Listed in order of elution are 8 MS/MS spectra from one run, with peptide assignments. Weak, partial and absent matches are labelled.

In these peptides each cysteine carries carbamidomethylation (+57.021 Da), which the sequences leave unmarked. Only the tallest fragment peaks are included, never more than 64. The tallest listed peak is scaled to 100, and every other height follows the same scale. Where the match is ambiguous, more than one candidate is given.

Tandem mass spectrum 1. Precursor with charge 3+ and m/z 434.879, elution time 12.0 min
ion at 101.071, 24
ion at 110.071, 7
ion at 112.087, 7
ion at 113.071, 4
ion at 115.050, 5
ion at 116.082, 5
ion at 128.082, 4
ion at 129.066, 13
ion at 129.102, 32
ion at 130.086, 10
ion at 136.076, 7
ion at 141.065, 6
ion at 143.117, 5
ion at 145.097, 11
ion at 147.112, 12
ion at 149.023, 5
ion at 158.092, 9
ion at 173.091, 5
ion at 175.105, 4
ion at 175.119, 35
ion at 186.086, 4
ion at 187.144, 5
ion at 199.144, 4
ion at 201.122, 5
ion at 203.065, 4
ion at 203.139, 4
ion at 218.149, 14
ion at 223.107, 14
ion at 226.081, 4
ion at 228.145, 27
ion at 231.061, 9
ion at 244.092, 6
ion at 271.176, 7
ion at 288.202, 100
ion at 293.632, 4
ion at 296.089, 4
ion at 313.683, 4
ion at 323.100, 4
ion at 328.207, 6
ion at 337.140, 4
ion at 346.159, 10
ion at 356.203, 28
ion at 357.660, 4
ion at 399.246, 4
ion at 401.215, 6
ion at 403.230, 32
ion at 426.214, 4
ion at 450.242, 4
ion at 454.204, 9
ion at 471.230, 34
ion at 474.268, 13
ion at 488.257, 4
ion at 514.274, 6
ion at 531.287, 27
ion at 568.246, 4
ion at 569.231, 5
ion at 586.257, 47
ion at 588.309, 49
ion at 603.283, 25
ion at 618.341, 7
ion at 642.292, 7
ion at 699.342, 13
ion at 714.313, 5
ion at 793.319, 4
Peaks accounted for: y1 +R at 175.12 | y2 +L at 288.20 | y3 +D at 403.23 | y4 +A at 474.27 | y5 +G at 531.29 | y6 +G at 588.31 | b2 +RA at 228.15 | b3 +Q at 356.20 | b4 +D at 471.23 | b5 +D at 586.26 | b5++ at 293.63 | b6 +Q at 714.31 | b6++ at 357.66 | y1-NH3 at 158.09 | y2-NH3 at 271.18 | y7-NH3 at 699.34 | b4-NH3 at 454.20 | b5-H2O at 568.25 | b5-NH3 at 569.23 | a3 at 328.21 | internal GG at 115.05 | internal GA at 129.07 | internal QG at 186.09 | internal DD-CO at 203.07 | internal DD at 231.06 | internal QD at 244.09 | imm. Q at 101.07 | imm. R-NH3 at 112.09
Interpretation: RAQDDQGGADLR isolated at M+1 (99%)

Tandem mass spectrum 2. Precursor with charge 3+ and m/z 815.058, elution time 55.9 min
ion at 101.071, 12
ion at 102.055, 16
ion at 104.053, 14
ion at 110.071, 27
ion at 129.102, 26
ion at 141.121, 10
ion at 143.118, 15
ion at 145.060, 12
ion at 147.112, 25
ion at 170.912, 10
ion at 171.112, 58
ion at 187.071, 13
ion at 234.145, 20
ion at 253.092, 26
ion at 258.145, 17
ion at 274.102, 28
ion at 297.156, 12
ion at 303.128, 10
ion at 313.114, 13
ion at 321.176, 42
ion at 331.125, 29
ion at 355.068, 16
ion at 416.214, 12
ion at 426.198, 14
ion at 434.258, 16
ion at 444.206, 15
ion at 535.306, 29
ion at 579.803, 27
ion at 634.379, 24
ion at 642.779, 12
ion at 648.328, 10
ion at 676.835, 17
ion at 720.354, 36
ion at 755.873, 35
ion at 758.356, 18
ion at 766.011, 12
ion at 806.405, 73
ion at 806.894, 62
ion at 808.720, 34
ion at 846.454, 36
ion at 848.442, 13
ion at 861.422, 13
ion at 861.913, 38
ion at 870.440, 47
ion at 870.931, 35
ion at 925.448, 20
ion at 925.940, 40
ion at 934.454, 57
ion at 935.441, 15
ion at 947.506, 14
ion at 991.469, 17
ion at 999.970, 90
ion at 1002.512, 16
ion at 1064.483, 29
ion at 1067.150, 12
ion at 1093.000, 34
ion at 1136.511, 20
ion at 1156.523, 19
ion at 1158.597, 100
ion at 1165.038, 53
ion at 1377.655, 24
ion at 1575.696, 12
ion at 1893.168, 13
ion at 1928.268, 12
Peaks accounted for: y1 +K at 147.11 | y2 +S at 234.15 | y3 +S at 321.18 | y4 +L at 434.26 | y5 +T at 535.31 | y6 +V at 634.38 | y8 +PD at 846.45 | y9 +T at 947.51 | y11 +PN at 1158.60 | y11++ at 579.80 | y12++ +H at 648.33 | y13++ +G at 676.84 | y14++ +S at 720.35 | y15++ +A at 755.87 | y16++ +T at 806.41 | y17++ +Q at 870.44 | y18++ +Q at 934.45 | y19++ +M at 999.97 | y20++ +E at 1064.48 | y21++ +G at 1093.00 | y22++ +S at 1136.51 | y23++ +G at 1165.04 | b2 +IG at 171.11 | b3 +S at 258.15 | b5 +GE at 444.21 | b13++ at 642.78 | y1-H2O at 129.10 | y17-H2O++ at 861.42 | y17-NH3++ at 861.91 | y18-H2O++ at 925.45 | y18-NH3++ at 925.94 | y19-NH3++ at 991.47 | y23-NH3++ at 1156.52 | b4-H2O at 297.16 | b5-H2O at 426.20 | a2 at 143.12 | a5 at 416.21 | p-H2O+++ at 808.72 | internal GS at 145.06 | internal GE at 187.07 | internal SGE at 274.10 | internal GSGE at 331.13 | imm. Q at 101.07 | imm. E at 102.06 | imm. M at 104.05 | imm. H at 110.07
Interpretation: IGSGEMQQTASGHPNTPDVTLSSK isolated at M+1 (99%)

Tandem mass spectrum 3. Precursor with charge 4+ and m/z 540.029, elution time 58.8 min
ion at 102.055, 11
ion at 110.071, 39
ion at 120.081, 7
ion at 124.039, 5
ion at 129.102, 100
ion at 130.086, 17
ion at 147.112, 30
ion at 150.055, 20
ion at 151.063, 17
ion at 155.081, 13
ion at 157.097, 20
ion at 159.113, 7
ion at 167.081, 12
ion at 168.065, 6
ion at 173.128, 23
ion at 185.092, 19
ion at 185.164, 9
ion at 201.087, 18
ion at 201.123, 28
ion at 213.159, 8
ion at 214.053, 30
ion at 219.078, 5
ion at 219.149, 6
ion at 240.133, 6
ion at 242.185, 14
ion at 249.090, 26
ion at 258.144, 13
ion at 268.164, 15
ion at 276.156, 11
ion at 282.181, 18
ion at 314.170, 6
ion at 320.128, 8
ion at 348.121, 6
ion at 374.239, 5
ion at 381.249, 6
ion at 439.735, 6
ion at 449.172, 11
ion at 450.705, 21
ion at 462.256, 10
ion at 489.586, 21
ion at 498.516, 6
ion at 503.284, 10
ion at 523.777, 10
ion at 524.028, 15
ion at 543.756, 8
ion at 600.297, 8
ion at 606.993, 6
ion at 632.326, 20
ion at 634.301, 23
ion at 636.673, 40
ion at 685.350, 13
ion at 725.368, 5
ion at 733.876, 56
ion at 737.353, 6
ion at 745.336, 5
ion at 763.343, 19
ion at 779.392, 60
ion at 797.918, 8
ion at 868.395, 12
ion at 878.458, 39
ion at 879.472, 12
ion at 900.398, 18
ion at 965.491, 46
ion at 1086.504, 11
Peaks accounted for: y1 +K at 147.11 | y2 +E at 276.16 | y4 +SV at 462.26 | y6 +GD at 634.30 | y7 +E at 763.34 | y8 +H at 900.40 | y8++ at 450.71 | y10 +SV at 1086.50 | y10++ at 543.76 | y11++ +L at 600.30 | y13++ +GL at 685.35 | y14++ +P at 733.88 | y14+++ at 489.59 | y15++ +K at 797.92 | y18+++ +AEL at 636.67 | b2 +TM[Oxidation] at 249.09 | b3 +A at 320.13 | b4 +E at 449.17 | y1-H2O at 129.10 | y1-NH3 at 130.09 | y2-H2O at 258.14 | y7-H2O at 745.34 | y14-NH3++ at 725.37 | b2-CH4SO at 185.09 | p-CH4SO++++ at 523.78 | internal PGL at 268.16 | internal AEL at 314.17 | internal M[Oxidation]AE at 348.12 | internal PGLL at 381.25 | imm. E at 102.06 | imm. H at 110.07 | p-CH4SO++++ isotope at 524.03
Interpretation: TM[Oxidation]AELKPGLLSVHEGDSVEK isolated at M+1 (99%)

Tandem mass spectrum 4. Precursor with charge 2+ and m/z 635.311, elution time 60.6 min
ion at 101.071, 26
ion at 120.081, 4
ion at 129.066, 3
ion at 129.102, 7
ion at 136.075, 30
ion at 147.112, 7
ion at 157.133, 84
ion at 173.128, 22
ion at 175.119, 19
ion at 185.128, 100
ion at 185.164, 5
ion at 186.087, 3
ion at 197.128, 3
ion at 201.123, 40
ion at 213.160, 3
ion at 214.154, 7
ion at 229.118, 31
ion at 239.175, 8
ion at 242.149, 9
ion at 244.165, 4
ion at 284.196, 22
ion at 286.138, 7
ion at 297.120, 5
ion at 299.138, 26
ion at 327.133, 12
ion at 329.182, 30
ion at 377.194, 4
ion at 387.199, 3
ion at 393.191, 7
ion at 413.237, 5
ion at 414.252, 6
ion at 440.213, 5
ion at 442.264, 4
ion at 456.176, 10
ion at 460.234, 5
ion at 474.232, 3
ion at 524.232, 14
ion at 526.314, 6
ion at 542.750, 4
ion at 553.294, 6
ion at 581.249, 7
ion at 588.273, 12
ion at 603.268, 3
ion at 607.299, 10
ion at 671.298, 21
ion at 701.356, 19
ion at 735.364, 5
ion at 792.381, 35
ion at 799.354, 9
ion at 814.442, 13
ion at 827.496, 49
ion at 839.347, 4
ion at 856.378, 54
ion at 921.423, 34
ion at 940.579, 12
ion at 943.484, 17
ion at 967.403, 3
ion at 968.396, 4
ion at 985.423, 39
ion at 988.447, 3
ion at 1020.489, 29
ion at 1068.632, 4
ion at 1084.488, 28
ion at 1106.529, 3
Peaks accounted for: y1 +R at 175.12 | y3 +AM[Oxidation] at 393.19 | y4 +M at 524.23 | y5 +F at 671.30 | y6 +Q at 799.35 | y7 +G at 856.38 | y8 +E at 985.42 | y9 +V at 1084.49 | y9++ at 542.75 | b2 +AI at 185.13 | b3 +V at 284.20 | b4 +E at 413.24 | y4-CH4SO at 460.23 | y5-CH4SO at 607.30 | y6-CH4SO at 735.36 | y7-CH4SO at 792.38 | y7-NH3 at 839.35 | y8-CH4SO at 921.42 | y8-H2O at 967.40 | y8-NH3 at 968.40 | y9-CH4SO at 1020.49 | a2 at 157.13 | internal IV-CO at 185.16 | internal GQ at 186.09 | internal VE-CO at 201.12 | internal IV at 213.16 | internal VE at 229.12 | internal VEG at 286.14 | imm. Q at 101.07 | imm. F at 120.08
Interpretation: AIVEGQFMAM[Oxidation]R isolated at M+1 (60%); else AIVEGQFM[Oxidation]AMR isolated at M+1 (40%)
Same sequence; the site is what is uncertain.

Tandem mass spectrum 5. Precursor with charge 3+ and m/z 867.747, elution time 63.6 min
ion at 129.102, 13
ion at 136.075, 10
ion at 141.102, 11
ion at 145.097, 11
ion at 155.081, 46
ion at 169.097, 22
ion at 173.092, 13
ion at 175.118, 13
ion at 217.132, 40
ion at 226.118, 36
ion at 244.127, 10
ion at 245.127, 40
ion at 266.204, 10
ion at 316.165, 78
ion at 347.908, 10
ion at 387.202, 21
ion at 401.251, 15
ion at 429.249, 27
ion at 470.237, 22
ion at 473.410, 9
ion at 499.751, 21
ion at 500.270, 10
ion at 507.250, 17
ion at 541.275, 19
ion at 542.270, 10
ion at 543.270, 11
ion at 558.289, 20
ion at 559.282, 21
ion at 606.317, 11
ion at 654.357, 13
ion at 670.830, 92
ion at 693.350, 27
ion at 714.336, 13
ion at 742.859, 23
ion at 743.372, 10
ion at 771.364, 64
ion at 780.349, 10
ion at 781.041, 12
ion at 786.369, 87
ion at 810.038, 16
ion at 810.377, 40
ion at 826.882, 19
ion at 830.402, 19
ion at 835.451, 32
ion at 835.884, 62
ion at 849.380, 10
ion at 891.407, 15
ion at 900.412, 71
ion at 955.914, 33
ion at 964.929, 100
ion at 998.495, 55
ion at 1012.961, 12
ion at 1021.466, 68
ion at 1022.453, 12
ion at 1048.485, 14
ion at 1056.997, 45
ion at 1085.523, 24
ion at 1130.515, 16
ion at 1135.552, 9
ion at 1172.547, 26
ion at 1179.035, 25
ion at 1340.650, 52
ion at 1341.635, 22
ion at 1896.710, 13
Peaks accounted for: y1 +R at 175.12 | y5 at 507.25 | y6 +V at 606.32 | y7 +S at 693.35 | y8 +H at 830.40 | y10 +PA at 998.50 | y10++ at 499.75 | y11 +S at 1085.52 | y11++ at 543.27 | y12 +S at 1172.55 | y14 +PA at 1340.65 | y14++ at 670.83 | y15++ +S at 714.34 | y16++ +G at 742.86 | y17++ +G at 771.36 | y18++ +E at 835.88 | y19++ +E at 900.41 | y20++ +E at 964.93 | y21++ +I at 1021.47 | y22++ +A at 1057.00 | y23++ +F at 1130.52 | y24++ +P at 1179.04 | y24+++ at 786.37 | b2 +AT at 173.09 | b3 +A at 244.13 | b6 +PFA at 559.28 | y3-NH3 at 316.17 | y5-H2O++ at 245.13 | y18-H2O++ at 826.88 | y19-H2O++ at 891.41 | y20-H2O++ at 955.91 | y21-NH3++ at 1012.96 | y22-NH3++ at 1048.49 | b2-H2O at 155.08 | b3-H2O at 226.12 | b5-H2O at 470.24 | b6-H2O at 541.28 | b7-H2O at 654.36 | a2 at 145.10 | internal AP-CO at 141.10 | internal AP at 169.10 | internal APFA at 387.20 | internal PFAI at 429.25 | internal PFAIE at 558.29
Interpretation: ATAPFAIEEEGGSPASSPAHSVSSGTR isolated at M+1 (99%)

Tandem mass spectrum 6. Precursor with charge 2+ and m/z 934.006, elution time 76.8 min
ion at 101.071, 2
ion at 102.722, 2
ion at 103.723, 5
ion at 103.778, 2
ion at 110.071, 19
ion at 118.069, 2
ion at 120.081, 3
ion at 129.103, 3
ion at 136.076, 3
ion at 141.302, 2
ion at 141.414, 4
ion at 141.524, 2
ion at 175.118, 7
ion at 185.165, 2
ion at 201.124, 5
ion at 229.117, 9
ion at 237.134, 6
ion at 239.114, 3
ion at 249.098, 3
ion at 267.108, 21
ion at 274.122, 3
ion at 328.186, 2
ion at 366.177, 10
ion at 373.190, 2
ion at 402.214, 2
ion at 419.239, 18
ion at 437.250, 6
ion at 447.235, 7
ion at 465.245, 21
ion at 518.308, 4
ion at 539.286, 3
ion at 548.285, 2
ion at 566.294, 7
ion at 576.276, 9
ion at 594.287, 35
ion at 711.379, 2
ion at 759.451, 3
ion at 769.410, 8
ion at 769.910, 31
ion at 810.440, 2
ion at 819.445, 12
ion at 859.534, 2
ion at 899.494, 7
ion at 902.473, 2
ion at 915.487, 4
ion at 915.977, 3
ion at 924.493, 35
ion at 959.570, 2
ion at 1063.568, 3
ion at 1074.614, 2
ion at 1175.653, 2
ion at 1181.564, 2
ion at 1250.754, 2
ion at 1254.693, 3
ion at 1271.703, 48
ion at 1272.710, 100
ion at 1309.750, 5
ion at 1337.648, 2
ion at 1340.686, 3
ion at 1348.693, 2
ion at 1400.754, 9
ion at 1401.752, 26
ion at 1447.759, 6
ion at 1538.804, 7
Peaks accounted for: y1 +R at 175.12 | y3 +PF at 419.24 | y4 +V at 518.31 | y6 +LQ at 759.45 | y8 +TV at 959.57 | y9 +N[Deamidated] at 1074.61 | y10 +T at 1175.65 | y11 +P at 1272.71 | y12 +E at 1401.75 | y13 +H at 1538.80 | y13++ at 769.91 | y14++ +V at 819.45 | b2 +EV at 229.12 | b3 +V at 328.19 | b4 +H at 465.25 | b5 +E at 594.29 | b12 at 1348.69 | b13 +V at 1447.76 | y3-NH3 at 402.21 | y11-H2O at 1254.69 | y14-H2O++ at 810.44 | b4-H2O at 447.24 | b5-H2O at 576.28 | a2 at 201.12 | a4 at 437.25 | a5 at 566.29 | p-H2O++ at 924.49 | internal VH at 237.13 | internal HE-CO at 239.11 | internal HE-H2O at 249.10 | internal HE at 267.11 | internal VHE at 366.18 | imm. Q at 101.07 | imm. H at 110.07 | imm. F at 120.08
Interpretation: EVVHEPTN[Deamidated]TVLQVPFR isolated at M+1 (75%); else EVVHEPTNTVLQVPFR isolated at M+2 (10%)
The extra dalton could be deamidation or an isotope peak.

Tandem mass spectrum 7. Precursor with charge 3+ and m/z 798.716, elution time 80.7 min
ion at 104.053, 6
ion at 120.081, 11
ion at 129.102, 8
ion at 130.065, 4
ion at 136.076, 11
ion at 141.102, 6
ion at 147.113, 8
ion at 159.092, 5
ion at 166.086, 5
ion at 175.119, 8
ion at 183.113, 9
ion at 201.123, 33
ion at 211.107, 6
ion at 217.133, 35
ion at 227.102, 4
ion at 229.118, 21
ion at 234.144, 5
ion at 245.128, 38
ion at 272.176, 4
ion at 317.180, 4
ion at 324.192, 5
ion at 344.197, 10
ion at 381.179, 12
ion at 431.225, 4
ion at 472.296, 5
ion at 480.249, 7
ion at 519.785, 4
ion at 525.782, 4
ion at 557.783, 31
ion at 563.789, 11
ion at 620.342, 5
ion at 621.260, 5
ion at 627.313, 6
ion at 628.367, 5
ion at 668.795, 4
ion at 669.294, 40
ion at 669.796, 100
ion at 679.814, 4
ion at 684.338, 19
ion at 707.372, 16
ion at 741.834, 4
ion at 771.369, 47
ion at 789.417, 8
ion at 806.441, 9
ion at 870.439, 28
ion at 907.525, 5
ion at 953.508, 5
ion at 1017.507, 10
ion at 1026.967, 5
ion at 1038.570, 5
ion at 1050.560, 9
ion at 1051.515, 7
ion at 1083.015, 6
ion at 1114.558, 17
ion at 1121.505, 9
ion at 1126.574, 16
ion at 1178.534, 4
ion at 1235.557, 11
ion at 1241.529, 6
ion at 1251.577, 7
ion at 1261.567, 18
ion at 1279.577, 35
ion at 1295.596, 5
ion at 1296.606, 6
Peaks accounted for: y1 +K at 147.11 | y2 +S at 234.14 | y3 +M[Oxidation] at 381.18 | y4 +V at 480.25 | y5 +F at 627.31 | y6 +G at 684.34 | y7 +S at 771.37 | y8 +V at 870.44 | y9 +F at 1017.51 | y10 +P at 1114.56 | y10++ at 557.78 | y19++ at 1083.02 | b2 +EV at 229.12 | b9 at 1121.51 | b10 +G at 1178.53 | b11 +T at 1279.58 | y1-H2O at 129.10 | y3-CH4SO at 317.18 | y6-CH4SO at 620.34 | y7-CH4SO at 707.37 | y8-CH4SO at 806.44 | y9-CH4SO at 953.51 | y10-CH4SO at 1050.56 | y10-CH4SO++ at 525.78 | b2-H2O at 211.11 | b3-H2O at 324.19 | b11-H2O at 1261.57 | b12-H2O++ at 679.81 | a2 at 201.12 | a11 at 1251.58 | internal PF-CO at 217.13 | internal PF at 245.13 | internal PFV at 344.20 | internal PFVS at 431.23 | imm. M at 104.05 | imm. F at 120.08 | imm. Y at 136.08
Interpretation: EVLYDRTEDGTPFVSGFVM[Oxidation]SK isolated at M+1 (99%)

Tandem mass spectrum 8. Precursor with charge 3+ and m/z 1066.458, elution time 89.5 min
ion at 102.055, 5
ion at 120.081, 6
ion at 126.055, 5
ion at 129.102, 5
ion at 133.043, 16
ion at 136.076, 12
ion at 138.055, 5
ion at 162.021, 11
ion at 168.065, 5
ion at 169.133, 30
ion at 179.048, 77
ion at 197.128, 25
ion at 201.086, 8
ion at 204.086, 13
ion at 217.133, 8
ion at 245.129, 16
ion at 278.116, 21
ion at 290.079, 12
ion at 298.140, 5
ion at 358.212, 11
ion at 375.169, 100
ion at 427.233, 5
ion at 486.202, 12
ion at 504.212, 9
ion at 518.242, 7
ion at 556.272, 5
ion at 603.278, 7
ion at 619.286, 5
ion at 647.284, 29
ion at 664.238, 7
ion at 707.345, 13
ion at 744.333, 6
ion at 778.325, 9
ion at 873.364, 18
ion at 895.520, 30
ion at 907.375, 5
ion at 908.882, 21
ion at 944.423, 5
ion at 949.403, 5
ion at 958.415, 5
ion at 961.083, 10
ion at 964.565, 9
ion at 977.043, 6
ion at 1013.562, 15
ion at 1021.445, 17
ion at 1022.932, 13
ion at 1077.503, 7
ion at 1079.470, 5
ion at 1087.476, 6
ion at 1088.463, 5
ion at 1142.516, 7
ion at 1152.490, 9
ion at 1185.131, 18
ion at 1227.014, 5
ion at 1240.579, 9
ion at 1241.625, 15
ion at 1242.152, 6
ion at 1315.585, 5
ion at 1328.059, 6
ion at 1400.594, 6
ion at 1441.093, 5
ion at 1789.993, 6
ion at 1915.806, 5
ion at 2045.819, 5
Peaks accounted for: y1 +C at 179.05 | y2 +V at 278.12 | y3 +P at 375.17 | y4 +E at 504.21 | y5 +C at 664.24 | y8 +PFI at 1021.45 | y9 +M at 1152.49 | b6 at 707.35 | b9 +PCL at 1077.50 | b10 +Y at 1240.58 | b11 +C at 1400.59 | b12++ +S at 744.33 | b14++ +EE at 873.36 | b15++ +A at 908.88 | b16 +V at 1915.81 | b16++ at 958.42 | b17++ +E at 1022.93 | b18++ +M at 1088.46 | y4-H2O at 486.20 | b16-H2O++ at 949.40 | b18-H2O++ at 1079.47 | internal PV-CO at 169.13 | internal PV at 197.13 | internal EA at 201.09 | internal PF-CO at 217.13 | internal PF at 245.13 | internal CE at 290.08 | internal PFI at 358.21 | internal PFIC at 518.24 | internal PFICE at 647.28 | imm. E at 102.06 | imm. F at 120.08 | imm. C(cam) at 133.04 | imm. Y at 136.08
Interpretation: TGYTQRPCLYCSEEAVEMPFICEPVC isolated at M+1 (99%)

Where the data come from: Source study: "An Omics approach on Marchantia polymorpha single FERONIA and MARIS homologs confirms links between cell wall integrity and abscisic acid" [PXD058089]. Derived from Marchantia polymorpha. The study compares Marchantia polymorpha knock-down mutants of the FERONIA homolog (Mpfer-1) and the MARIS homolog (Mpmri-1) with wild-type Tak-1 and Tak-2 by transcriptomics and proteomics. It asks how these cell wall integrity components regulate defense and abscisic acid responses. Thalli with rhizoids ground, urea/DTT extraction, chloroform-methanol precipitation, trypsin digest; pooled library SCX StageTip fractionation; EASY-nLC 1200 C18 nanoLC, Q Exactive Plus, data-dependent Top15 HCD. Sample conditions: run type: fraction series; material: thallus with rhizoids; pooled conditions: Tak-1, Tak-2, Mpfer-1, Mpmri-1; extract: strong cation exchange fractionation; fraction: SCX fraction 7. Protease used: trypsin. Fragmentation by HCD; spectra measured on Q Exactive Plus.